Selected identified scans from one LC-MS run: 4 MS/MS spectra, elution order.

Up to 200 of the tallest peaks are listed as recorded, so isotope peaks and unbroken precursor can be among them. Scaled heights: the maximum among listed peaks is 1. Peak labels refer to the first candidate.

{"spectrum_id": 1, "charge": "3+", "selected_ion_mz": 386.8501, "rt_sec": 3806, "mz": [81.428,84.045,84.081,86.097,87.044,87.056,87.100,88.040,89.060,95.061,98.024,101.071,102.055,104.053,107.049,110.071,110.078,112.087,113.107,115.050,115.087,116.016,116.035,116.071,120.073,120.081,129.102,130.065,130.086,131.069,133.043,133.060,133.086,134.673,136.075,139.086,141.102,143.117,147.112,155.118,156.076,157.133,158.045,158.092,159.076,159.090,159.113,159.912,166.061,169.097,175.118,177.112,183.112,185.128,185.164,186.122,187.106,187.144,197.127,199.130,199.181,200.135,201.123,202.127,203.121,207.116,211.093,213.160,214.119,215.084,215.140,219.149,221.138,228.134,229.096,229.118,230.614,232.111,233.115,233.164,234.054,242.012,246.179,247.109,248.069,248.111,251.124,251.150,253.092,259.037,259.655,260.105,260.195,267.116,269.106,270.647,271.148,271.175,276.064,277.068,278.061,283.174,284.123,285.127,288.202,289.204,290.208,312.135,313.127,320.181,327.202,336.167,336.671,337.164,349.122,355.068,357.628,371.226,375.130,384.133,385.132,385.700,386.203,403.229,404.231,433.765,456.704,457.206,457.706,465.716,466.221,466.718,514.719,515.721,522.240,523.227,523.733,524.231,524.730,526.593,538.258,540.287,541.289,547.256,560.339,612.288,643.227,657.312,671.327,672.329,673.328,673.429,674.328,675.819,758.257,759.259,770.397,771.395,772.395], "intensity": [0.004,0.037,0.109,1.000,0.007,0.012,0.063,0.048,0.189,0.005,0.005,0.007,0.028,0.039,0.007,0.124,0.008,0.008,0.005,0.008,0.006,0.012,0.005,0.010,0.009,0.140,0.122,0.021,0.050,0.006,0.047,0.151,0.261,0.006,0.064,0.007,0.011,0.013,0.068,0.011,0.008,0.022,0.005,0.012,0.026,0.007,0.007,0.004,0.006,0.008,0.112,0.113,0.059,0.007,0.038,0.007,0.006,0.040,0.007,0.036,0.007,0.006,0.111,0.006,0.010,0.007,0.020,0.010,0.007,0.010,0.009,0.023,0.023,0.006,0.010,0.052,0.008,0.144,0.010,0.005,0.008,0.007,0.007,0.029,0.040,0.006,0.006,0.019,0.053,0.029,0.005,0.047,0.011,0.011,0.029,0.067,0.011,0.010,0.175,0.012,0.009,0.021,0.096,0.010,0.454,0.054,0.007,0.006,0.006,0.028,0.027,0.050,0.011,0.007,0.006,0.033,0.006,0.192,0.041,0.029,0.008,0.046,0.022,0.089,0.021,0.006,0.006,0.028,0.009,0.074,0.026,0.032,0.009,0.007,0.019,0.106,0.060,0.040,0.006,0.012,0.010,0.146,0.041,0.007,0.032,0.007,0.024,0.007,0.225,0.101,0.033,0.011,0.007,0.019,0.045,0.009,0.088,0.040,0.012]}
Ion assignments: L/I immonium 86.10 | L/I immonium isotope 87.10 | D immonium 88.04 | M immonium 104.05 | H immonium 110.07 | R-17 immonium 112.09 | C(cam) immonium 133.04 | y1-17 158.09 | y1 175.12 | a2 201.12 | a2 isotope 202.13 | b2 229.12 | internal-C(cam)V-28 232.11 | internal-C(cam)V-28 isotope 233.12 | internal-DC(cam)-28 248.07 | internal-HD 253.09 | internal-C(cam)V 260.11 | internal-MH 269.11 | y4^2+ 270.65 | y4^2+ isotope 271.15 | y2-17 271.18 | internal-DC(cam) 276.06 | internal-DC(cam) isotope 277.07 | y2 288.20 | y2 isotope 289.20 | y2 2nd isotope 290.21 | y5^2+ 336.17 | y5^2+ isotope 336.67 | internal-DC(cam)V 375.13 | internal-MHD 384.13 | y3 403.23 | y3 isotope 404.23 | y7-17^2+ 457.21 | y7-17^2+ isotope 457.71 | y7^2+ 465.72 | y7^2+ isotope 466.22 | y8-17^2+ 514.72 | y8^2+ 523.23 | y8^2+ isotope 523.73 | y8^2+ 2nd isotope 524.23 | y8^2+ 3rd isotope 524.73 | y4 540.29 | y4 isotope 541.29 | y5 671.33 | y5 isotope 672.33 | y5 2nd isotope 673.33 | y5 3rd isotope 674.33 | y6 770.40 | y6 isotope 771.40 | y6 2nd isotope 772.40
Peptide: LDC(cam)VMHDLR 99%
Modified residues: carbamidomethylation on C3
Calculated monoisotopic mass: 1157.5321 Da
Precursor neutral mass: 1157.528 Da
Order taken from the database: none

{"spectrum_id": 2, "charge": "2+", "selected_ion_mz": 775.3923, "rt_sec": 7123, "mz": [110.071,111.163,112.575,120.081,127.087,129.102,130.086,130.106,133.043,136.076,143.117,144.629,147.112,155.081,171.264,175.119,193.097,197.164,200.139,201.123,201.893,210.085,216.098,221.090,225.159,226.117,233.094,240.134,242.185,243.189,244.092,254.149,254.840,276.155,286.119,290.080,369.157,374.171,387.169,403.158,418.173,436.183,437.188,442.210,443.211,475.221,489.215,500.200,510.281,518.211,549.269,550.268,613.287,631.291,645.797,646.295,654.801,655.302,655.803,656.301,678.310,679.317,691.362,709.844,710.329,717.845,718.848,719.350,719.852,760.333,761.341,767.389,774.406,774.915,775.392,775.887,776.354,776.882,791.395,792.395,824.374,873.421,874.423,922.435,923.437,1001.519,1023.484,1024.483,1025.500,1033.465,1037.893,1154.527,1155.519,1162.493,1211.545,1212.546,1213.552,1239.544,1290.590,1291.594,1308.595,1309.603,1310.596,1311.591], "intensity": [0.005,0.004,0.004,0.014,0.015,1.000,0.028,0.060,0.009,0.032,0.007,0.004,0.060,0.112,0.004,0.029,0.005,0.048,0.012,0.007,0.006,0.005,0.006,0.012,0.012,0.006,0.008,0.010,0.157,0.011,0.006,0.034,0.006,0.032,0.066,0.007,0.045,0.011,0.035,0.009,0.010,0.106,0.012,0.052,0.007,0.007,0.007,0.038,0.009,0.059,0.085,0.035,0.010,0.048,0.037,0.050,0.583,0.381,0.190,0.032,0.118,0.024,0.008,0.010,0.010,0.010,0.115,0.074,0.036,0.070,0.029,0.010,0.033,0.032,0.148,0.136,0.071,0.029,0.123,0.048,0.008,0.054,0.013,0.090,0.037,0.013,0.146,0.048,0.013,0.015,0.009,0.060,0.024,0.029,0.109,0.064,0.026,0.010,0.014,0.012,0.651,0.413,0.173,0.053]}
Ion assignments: internal-PG-28 127.09 | y1-18 129.10 | y1-17 130.09 | y1-18 isotope 130.11 | C(cam) immonium 133.04 | y1 147.11 | internal-PG 155.08 | b2-17 225.16 | internal-MT 233.09 | b2 242.19 | b2 isotope 243.19 | y2 276.16 | internal-PGM 286.12 | internal-C(cam)E 290.08 | internal-MIE 374.17 | internal-PGMT 387.17 | y3-18 418.17 | y3 436.18 | y3 isotope 437.19 | internal-TMIE 475.22 | internal-PGMTM 518.21 | y4 549.27 | y4 isotope 550.27 | internal-PGMTMI 631.29 | y11-18^2+ 645.80 | y11-17^2+ 646.30 | y11^2+ 654.80 | y11^2+ isotope 655.30 | y11^2+ 2nd isotope 655.80 | y11^2+ 3rd isotope 656.30 | y5 678.31 | y5 isotope 679.32 | y12-18^2+ 709.84 | y12-17^2+ 710.33 | y12^2+ 718.85 | y12^2+ isotope 719.35 | y12^2+ 2nd isotope 719.85 | parent^2+ 775.39 | parent^2+ isotope 775.89 | y6 791.40 | y6 isotope 792.40 | y7 922.44 | y7 isotope 923.44 | b9 1001.52 | y8 1023.48 | y8 isotope 1024.48 | y9 1154.53 | y10 1211.55 | y10 isotope 1212.55 | y10 2nd isotope 1213.55 | y11-18 1290.59 | y11-18 isotope 1291.59 | y11 1308.60 | y11 isotope 1309.60 | y11 2nd isotope 1310.60 | y11 3rd isotope 1311.59
Peptide: IKPGMTMIEIC(cam)EK 99%
Modified residues: carbamidomethylation on C11
Calculated monoisotopic mass: 1548.7714 Da
Precursor neutral mass: 1548.770 Da
Order taken from the database: none

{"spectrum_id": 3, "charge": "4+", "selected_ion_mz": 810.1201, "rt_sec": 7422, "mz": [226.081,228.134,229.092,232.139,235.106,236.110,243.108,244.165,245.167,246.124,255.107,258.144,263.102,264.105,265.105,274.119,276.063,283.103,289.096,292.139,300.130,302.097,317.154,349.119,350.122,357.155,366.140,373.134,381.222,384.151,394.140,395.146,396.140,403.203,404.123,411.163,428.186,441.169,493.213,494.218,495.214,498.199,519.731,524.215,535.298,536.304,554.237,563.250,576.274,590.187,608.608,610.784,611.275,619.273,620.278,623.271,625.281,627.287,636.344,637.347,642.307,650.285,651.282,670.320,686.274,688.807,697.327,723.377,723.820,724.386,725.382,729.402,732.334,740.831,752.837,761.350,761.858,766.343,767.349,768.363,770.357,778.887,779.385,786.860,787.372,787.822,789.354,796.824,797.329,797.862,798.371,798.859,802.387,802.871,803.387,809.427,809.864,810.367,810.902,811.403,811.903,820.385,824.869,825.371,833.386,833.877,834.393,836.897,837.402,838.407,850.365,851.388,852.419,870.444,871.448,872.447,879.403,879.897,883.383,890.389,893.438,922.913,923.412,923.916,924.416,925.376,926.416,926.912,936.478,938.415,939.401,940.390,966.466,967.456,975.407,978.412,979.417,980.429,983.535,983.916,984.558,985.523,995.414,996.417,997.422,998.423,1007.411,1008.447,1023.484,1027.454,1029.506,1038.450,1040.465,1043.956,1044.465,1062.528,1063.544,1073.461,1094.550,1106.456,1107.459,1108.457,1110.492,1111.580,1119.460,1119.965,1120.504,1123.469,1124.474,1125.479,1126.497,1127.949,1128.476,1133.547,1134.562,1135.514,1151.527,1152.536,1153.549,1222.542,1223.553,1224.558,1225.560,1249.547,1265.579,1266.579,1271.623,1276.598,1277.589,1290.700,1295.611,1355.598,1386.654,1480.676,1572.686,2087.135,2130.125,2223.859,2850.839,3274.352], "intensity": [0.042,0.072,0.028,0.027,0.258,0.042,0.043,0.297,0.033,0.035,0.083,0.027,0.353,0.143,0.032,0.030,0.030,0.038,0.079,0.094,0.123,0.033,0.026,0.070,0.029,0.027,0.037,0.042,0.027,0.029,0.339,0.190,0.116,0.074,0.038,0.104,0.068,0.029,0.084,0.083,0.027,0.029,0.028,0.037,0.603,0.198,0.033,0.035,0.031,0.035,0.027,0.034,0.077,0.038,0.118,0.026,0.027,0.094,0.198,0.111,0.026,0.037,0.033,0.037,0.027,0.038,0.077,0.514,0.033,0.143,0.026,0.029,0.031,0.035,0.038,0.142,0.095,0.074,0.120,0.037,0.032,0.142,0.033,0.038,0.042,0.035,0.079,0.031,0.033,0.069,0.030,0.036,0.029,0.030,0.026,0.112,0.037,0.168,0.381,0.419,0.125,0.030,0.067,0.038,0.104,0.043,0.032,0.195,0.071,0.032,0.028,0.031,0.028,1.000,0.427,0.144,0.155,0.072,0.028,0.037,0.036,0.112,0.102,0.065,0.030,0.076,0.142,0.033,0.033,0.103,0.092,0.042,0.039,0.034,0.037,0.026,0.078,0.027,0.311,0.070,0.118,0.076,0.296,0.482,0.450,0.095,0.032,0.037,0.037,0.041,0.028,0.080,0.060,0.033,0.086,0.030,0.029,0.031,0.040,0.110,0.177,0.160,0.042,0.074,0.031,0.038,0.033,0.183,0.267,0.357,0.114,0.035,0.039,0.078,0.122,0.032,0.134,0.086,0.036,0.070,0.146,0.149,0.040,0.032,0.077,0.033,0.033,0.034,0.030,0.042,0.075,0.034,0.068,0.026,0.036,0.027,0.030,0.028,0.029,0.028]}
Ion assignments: internal-LN 228.13 | internal-GGN 229.09 | internal-FS 235.11 | internal-FS isotope 236.11 | internal-NQ 243.11 | y2 244.17 | y2 isotope 245.17 | internal-DC(cam) 276.06 | b4-17 283.10 | internal-C(cam)Q 289.10 | internal-PGH 292.14 | b4 300.13 | internal-GED 302.10 | internal-AGED 373.13 | y3 381.22 | internal-DC(cam)Q 404.12 | b5-17 411.16 | b5 428.19 | b6-17 498.20 | b11^2+ 519.73 | y5 535.30 | y5 isotope 536.30 | b12^2+ 576.27 | y6 636.34 | y6 isotope 637.35 | b14-17^2+ 688.81 | b14^2+ 697.33 | y7 723.38 | y7 isotope 724.39 | b15-17^2+ 732.33 | b15^2+ 740.83 | y14^2+ 786.86 | b17-17^2+ 789.35 | b17^2+ 797.86 | b17^2+ isotope 798.37 | b18-17^2+ 824.87 | b18-17^2+ isotope 825.37 | b18^2+ 833.39 | y8-18 852.42 | y8 870.44 | y8 isotope 871.45 | y8 2nd isotope 872.45 | y17^2+ 879.40 | y17^2+ isotope 879.90 | y18^2+ 922.91 | y18^2+ isotope 923.41 | y18^2+ 2nd isotope 923.92 | y18^2+ 3rd isotope 924.42 | b10 925.38 | b20^2+ 926.42 | b20^2+ isotope 926.91 | b21-17^2+ 975.41 | y19-17^2+ 978.41 | y9 983.54 | b21^2+ 983.92 | b11 1038.45 | y20^2+ 1043.96 | y10-17 1094.55 | y10 1111.58 | b23-17^2+ 1119.46 | b23-17^2+ isotope 1119.97 | b23^2+ 1127.95 | b12-18 1133.55 | b12 1151.53 | b12 isotope 1152.54 | b12 2nd isotope 1153.55 | b25-17^2+ 1249.55 | b13 1265.58 | b13 isotope 1266.58 | y11 1271.62 | y25-18^2+ 1295.61 | y12 1386.65 | b15 1480.68 | y14 1572.69
Peptide: AGGNQSDASHLLNQSGGAGEDC(cam)QIFSTPGHPK 99%
Modified residues: carbamidomethylation on C22
Calculated monoisotopic mass: 3236.4541 Da
Precursor neutral mass: 3236.451 Da
Order taken from the database: A1-N4, S6-H10, G19-E20, P28-G29, P31-K32

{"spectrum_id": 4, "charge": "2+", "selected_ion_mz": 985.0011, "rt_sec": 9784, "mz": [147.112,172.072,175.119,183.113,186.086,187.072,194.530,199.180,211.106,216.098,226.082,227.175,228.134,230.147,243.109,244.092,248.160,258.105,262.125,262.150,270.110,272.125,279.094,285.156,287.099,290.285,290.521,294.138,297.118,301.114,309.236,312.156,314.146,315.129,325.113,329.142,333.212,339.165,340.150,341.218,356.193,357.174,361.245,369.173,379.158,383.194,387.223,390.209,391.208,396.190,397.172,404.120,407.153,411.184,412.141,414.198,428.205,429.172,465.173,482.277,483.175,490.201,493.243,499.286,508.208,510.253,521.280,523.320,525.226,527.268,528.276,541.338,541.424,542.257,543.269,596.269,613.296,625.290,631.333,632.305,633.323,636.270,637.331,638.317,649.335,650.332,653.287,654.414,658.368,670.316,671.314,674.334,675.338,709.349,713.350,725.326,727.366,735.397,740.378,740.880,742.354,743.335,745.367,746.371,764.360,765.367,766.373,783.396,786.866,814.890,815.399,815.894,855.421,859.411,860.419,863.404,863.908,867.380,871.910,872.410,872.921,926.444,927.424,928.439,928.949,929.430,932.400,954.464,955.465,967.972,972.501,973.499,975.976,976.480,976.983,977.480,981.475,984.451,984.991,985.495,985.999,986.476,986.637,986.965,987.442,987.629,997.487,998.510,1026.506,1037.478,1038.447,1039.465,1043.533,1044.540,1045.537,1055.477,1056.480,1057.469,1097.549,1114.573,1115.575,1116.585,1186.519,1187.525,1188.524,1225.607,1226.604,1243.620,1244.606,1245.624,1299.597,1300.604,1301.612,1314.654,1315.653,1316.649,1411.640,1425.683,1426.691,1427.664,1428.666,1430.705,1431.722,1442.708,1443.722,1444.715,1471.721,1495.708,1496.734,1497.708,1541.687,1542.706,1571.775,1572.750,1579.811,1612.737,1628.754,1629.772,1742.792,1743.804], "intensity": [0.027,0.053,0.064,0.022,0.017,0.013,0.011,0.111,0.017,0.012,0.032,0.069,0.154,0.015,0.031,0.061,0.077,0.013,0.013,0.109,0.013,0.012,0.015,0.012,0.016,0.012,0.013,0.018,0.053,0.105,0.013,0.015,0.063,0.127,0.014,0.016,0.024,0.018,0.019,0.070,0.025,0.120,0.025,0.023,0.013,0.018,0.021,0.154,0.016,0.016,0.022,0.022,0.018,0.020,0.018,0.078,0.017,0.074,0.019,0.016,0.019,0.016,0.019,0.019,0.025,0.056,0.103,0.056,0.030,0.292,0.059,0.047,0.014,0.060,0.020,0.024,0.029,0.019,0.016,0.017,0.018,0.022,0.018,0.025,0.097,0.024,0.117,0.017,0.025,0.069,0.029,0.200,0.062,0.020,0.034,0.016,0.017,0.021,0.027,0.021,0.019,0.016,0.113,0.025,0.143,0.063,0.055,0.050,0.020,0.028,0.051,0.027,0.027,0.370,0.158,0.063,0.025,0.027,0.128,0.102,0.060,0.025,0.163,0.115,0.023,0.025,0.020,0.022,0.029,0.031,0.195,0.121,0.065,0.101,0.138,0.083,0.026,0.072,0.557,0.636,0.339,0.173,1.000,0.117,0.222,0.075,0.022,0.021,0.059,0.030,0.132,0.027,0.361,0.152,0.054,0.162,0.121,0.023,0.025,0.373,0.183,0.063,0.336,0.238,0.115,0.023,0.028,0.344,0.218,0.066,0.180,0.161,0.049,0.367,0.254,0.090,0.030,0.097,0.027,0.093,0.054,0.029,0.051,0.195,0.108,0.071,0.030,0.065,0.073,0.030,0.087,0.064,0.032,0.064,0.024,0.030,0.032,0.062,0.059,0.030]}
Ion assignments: internal-NG 172.07 | y1 175.12 | internal-NA 186.09 | internal-GE 187.07 | a2 199.18 | internal-QS 216.10 | b2 227.18 | internal-EQ 258.11 | y2 262.15 | internal-AEA 272.13 | internal-LNG 285.16 | internal-GEQ-18 297.12 | internal-NGE 301.11 | internal-GEQ 315.13 | internal-EQA 329.14 | b3 341.22 | y3 390.21 | y3 isotope 391.21 | internal-LNGE 414.20 | internal-NGEQ 429.17 | b5-17 510.25 | y4 527.27 | y4 isotope 528.28 | y11-18^2+ 613.30 | b6-18 637.33 | b6-17 638.32 | y5 674.33 | y5 isotope 675.34 | b7-17 709.35 | y13-17^2+ 713.35 | y6-18 727.37 | y6 745.37 | y6 isotope 746.37 | y15^2+ 814.89 | b8 855.42 | y7 859.41 | y7 isotope 860.42 | y16-17^2+ 863.40 | y16-17^2+ isotope 863.91 | y16^2+ 871.91 | y16^2+ isotope 872.41 | b9 926.44 | y17^2+ 928.44 | y8-17 955.47 | y8 972.50 | y8 isotope 973.50 | parent-18^2+ 975.98 | parent-17^2+ 976.48 | parent-17^2+ isotope 976.98 | parent-17^2+ 2nd isotope 977.48 | parent^2+ 984.99 | parent^2+ isotope 985.50 | parent^2+ 2nd isotope 986.00 | b10 997.49 | y9-17 1026.51 | y9 1043.53 | y9 isotope 1044.54 | y9 2nd isotope 1045.54 | y10-17 1097.55 | y10 1114.57 | y10 isotope 1115.58 | y10 2nd isotope 1116.59 | y11-18 1225.61 | y11-17 1226.60 | y11 1243.62 | y12 1314.65 | y12 isotope 1315.65 | y12 2nd isotope 1316.65 | b14-17 1425.68 | b14-17 isotope 1426.69 | b14 1442.71 | b14 isotope 1443.72 | b14 2nd isotope 1444.72 | y14 1571.78 | b15 1579.81 | y15 1628.75 | y16 1742.79 | y16 isotope 1743.80
Peptide: LLNGEQAEAAINAFHQSR 99%
Modified residues: none
Calculated monoisotopic mass: 1967.9813 Da
Precursor neutral mass: 1967.988 Da
Order taken from the database: E5-Q6
Likely interfering peptide: INEANQLMQYDQC(cam)LTK, charge 2, m/z 984.95; its peaks: y1 147.11 | b2 228.13 | y2 248.16 | b3 357.17 | y3 361.25 | b5 542.26 | y5 649.34 | b6 670.32 | y6 764.36 | b7 783.40 | y7 927.42 | y8 1055.48 | y9 1186.52 | y10 1299.60 | y11 1427.66 | y13 1612.74

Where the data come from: Organism of origin: Homo sapiens. Ion dissociation was performed by HCD.